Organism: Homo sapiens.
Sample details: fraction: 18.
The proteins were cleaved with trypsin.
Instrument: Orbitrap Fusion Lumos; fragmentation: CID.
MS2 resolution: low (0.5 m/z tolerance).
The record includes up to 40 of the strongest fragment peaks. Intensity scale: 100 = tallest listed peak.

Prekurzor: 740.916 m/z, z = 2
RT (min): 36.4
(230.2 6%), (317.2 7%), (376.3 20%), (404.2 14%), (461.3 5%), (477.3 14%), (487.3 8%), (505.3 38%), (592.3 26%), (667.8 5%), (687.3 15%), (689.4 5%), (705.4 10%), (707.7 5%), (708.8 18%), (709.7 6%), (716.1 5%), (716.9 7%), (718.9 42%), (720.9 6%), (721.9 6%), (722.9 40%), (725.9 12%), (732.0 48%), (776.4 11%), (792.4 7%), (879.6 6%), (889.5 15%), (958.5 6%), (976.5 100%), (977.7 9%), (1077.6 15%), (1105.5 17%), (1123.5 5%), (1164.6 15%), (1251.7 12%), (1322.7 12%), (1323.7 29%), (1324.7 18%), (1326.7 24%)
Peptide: (+229.16)-SSTPSSISEK(+229.16)
Confidence: near certain
Molecular formula: C57[13C]8H111N13[15N]2O23; Bond coverage: 8 of 9; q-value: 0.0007; Protein: Teashirt homolog 3 (TSHZ3, Q63HK5); Organism: Homo sapiens; Order taken from the database: S8-E9
Interpreted peaks:
- b1, 317.2
- y1, 376.3
- b2, 404.2
- a3, 477.3
- b3-H2O or y2-H2O, 487.3
- y2 or b3, 505.3
- y3, 592.3
- b5, 689.4
- y4, 705.4
- precursor-H2O++, 732.0
- b6, 776.4
- y5, 792.4
- y6, 879.6
- b7, 889.5
- y7, 976.5
- y7 isotope, 977.7
- y8, 1077.6
- b9, 1105.5
- y9, 1164.6